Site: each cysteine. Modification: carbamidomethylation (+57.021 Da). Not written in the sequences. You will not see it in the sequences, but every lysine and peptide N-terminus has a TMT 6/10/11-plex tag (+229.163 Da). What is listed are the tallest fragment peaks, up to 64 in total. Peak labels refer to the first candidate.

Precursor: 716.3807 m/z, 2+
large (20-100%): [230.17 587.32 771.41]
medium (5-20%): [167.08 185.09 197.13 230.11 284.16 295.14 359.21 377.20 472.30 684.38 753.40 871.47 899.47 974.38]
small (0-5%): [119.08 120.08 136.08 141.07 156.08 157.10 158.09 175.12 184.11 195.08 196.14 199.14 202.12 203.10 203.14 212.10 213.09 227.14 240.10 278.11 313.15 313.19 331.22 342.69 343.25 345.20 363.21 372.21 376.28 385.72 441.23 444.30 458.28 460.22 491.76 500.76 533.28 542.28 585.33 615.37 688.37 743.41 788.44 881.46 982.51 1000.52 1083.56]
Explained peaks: 203.14 is y_2 +LA, 359.21 is b_1 +E, 472.30 is b_2 +I, 587.32 is b_3 +D, 684.38 is b_4 +P, 771.41 is b_5 +S, 899.47 is b_6 +Q, 1000.52 is b_7 +T, 313.19 is y_3-H2O, 753.40 is b_5-H2O, 881.46 is b_6-H2O, 982.51 is b_7-H2O, 1083.56 is b_8-H2O, 331.22 is a_1, 444.30 is a_2, 743.41 is a_5, 871.47 is a_6, 157.10 is int(PS-CO), 167.08 is int(PS-H2O), 185.09 is int(PS), 202.12 is int(QT-CO), 203.10 is int(TT), 212.10 is int(QT-H2O), 213.09 is int(DP), 230.11 is int(QT), 295.14 is int(PSQ-H2O), 313.15 is int(PSQ), 230.17 is cleaved tag
Proposed peptide: EIDPSQTTQLA (secure)
Mods: only the fixed ones; Calculated mass: 1430.7456 Da; Precursor mass error: +0.9 ppm; Share of listed intensity explained: 71%; Backbone bonds with an ion: 8 of 10; Protein's organism: Saccharomyces cerevisiae; Measured neutral mass: 1430.747 Da

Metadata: This sample is of Saccharomyces cerevisiae origin. Sample conditions: strain: BY4743 (diploid); material: isolated nuclei. Digestion protease: trypsin. The data come from Q Exactive.